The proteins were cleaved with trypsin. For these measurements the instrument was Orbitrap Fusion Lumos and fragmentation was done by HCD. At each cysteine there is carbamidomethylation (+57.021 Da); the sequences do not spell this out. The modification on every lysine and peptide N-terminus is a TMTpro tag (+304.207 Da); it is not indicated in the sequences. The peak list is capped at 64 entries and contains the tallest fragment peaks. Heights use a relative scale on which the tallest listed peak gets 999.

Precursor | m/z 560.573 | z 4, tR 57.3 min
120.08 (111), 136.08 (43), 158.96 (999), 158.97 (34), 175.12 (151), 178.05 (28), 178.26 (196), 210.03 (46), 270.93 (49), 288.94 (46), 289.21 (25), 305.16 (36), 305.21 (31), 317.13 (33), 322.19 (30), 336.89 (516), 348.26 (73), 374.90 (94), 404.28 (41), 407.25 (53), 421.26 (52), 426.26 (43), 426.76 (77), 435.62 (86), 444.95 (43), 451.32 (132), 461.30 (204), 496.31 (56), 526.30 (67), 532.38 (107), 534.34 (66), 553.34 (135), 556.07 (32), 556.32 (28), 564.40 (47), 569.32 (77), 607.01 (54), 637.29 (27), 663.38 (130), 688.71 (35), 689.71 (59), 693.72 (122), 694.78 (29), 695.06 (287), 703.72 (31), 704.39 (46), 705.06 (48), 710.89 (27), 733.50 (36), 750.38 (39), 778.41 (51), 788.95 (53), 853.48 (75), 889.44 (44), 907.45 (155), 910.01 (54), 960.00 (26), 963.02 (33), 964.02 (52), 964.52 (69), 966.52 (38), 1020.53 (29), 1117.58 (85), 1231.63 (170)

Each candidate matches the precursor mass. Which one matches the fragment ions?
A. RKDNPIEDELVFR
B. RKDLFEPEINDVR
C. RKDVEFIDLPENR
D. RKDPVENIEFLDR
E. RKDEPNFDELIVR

Which one? A, RKDNPIEDELVFR. In terms of matched b and y ions, the counts are 20 for A, 3 for B, 3 for C, 3 for D and 3 for E.

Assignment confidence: 0.99
Fragment ions:
175.12	y1 +R
322.19	y2 +F
421.26	y3 +V
534.34	y4 +L
663.38	y5 +E
778.41	y6 +D
907.45	y7 +E
1020.53	y8 +I
1117.58	y9 +P
1231.63	y10 +N
336.89	b3^3 +RKD
374.90	b4^3 +N
407.25	b5^3 +P
444.95	b6^3 +I
788.95	b8^2 +ED
526.30	b8^3
853.48	b9^2 +E
569.32	b9^3
910.01	b10^2 +L
607.01	b10^3
305.16	y2-NH3
889.44	y7-H2O
496.31	b3-NH3^2
553.34	b4-NH3^2
556.07	precursor-H2O^4
120.08	imm F
305.21	tag ion
556.32	precursor-H2O^4+i